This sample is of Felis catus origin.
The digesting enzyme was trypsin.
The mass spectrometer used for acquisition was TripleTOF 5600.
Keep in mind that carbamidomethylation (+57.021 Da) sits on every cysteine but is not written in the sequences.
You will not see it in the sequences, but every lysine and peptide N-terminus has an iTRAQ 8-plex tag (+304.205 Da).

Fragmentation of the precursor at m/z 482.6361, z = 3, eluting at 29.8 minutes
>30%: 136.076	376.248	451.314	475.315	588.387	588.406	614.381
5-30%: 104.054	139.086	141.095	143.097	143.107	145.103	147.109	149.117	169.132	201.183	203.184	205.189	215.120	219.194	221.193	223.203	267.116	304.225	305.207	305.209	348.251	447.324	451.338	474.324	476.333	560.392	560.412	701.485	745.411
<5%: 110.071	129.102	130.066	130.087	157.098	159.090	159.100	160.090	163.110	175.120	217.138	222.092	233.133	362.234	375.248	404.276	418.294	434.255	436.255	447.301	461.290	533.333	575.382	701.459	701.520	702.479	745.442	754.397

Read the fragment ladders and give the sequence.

For the precursor at m/z 482.6361 in charge state 3+, the neutral mass is 1444.886 Da.

Reading from the C-terminal end, the y series starts at water plus a proton (19.018):
y1 451.314: +432.296 = K(+304.21)
y2 614.381: +163.067 = Y
y3 745.411: +131.030 = M
Remaining mass between the last y ion and MH+: 700.48 = a gap that this step does not resolve

b series, N-terminal end first, starting from the mass of a proton (1.007):
b1 376.248: +375.241 = A with the terminal +304.21
b2 475.315: +99.067 = V
b3 588.406: +113.091 = L/I
b4 701.485: +113.079 = L/I
What is left from the last b ion to MH+ less water: 726.40 = a gap that this step does not resolve

We match the spectrum to AVLIMYK, calculated mass 1444.894 Da. Caveat: nothing in these steps tells L from I.

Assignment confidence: 99%
Peak annotations: [(451.31, "y1"), (614.38, "y2"), (745.41, "y3"), (376.25, "b1"), (475.32, "b2"), (588.41, "b3"), (701.49, "b4"), (348.25, "a1"), (447.32, "a2"), (560.41, "a3"), (104.05, "Imm-M"), (136.08, "Imm-Y"), (305.21, "cleaved tag")]